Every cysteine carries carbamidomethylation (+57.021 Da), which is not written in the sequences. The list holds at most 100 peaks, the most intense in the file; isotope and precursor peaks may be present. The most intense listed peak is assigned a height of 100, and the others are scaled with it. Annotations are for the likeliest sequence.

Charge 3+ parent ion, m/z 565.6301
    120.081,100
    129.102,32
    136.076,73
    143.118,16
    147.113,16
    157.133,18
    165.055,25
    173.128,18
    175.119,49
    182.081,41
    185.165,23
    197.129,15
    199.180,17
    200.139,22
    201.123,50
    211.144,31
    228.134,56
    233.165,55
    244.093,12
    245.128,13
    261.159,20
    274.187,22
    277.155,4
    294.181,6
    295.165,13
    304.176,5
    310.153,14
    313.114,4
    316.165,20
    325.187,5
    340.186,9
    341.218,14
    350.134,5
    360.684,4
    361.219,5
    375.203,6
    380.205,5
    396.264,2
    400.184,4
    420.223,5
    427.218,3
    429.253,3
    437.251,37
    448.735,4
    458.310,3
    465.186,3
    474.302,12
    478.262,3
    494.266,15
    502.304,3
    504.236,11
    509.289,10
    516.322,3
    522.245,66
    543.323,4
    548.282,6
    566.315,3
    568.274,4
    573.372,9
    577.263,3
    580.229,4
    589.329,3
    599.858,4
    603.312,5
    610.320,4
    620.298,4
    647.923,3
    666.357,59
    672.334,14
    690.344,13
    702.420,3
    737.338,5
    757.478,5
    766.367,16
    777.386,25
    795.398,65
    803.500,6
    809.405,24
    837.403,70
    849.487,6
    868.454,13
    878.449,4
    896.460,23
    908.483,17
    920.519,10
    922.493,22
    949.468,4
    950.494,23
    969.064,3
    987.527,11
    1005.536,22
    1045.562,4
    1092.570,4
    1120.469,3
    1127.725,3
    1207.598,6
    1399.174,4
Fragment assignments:
* 175.119 = y(1)
* 274.187 = y(2)
* 437.251 = y(3)
* 666.357 = y(5)
* 795.398 = y(6)
* 908.483 = y(7)
* 1005.536 = y(8)
* 1092.570 = y(9)
* 1207.598 = y(10)
* 228.134 = b(2)
* 341.218 = b(3)
* 603.312 = b(5)
* 690.344 = b(6)
* 420.223 = y(3)-NH3
* 548.282 = y(4)-NH3
* 777.386 = y(6)-H2O
* 987.527 = y(8)-H2O
* 494.266 = y(8)-H2O²⁺
* 672.334 = b(6)-H2O
* 200.139 = a(2)
* 211.144 = internal PL
* 233.165 = internal LF-CO
* 261.159 = internal LF
* 340.186 = internal PLE
* 350.134 = internal FDS
* 375.203 = internal NLF
* 427.218 = internal SPLE
* 120.081 = immonium F
* 136.076 = immonium Y
Assignment: INLFDSPLETQYVR
Conf.: high
PTMs: none | Elemental formula: C77H119N19O24 | Monoisotopic mass: 1693.8675 Da | Mass error: +0.6 ppm | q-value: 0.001

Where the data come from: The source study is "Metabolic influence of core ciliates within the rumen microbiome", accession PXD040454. In terms of species, the sample is from Capra hircus. The sample: material: rumen fluid. The sample was digested using trypsin. MS instrument: Q Exactive HF.